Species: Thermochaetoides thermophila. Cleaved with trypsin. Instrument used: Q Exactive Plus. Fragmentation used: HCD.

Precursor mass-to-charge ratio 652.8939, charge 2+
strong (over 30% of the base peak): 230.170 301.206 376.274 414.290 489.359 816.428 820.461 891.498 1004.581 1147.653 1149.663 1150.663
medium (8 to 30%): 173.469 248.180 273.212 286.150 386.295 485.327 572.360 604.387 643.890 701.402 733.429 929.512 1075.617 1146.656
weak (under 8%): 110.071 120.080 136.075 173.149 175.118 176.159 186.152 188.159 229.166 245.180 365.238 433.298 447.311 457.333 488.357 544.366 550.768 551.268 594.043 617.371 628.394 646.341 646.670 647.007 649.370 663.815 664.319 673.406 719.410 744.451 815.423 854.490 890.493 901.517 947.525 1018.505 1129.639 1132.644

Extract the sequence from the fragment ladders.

Precursor m/z = 652.8939, charge = 2+, neutral mass = 1303.773 Da.

For the y series, read from the C-terminus and start from water plus a proton (19.018):
y1 376.274: +357.256 = K(+229.16)
y2 489.359: +113.085 = L/I
y3 604.387: +115.028 = D
y4 733.429: +129.042 = E
y5 820.461: +87.032 = S
y6 891.498: +71.037 = A
y7 1004.581: +113.083 = L/I
Beyond the last y ion, up to the whole peptide (MH+): 300.20 = A with the terminal +229.16

From the N-terminus, the b series, with one proton (1.007) as its origin:
b1 301.206: +300.199 = A with the terminal +229.16
b2 414.290: +113.084 = L/I
b3 485.327: +71.037 = A
b4 572.360: +87.033 = S
b5 701.402: +129.042 = E
b6 816.428: +115.026 = D
b7 929.512: +113.084 = L/I
Whole peptide (MH+, less water) minus the last b ion: 357.26 = K(+229.16)

matched_peptide = [+229.1629]-ALASEDIK[+229.1629]; calculated_mass = 1303.775 Da. The ladders do not distinguish L from I.

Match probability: 99%
Marked peaks:
b6: 816.428
y2: 489.359
cleaved tag: 230.170
b1: 301.206
y1: 376.274
y6: 891.498
y5: 820.461
b2: 414.290
y7: 1004.581
b3: 485.327
b7: 929.512
p-H2O++: 643.890
b5: 701.402
y3: 604.387
a1: 273.212
b4: 572.360
y4: 733.429
a2: 386.295
a3: 457.333
a5: 673.406
a7: 901.517
a4: 544.366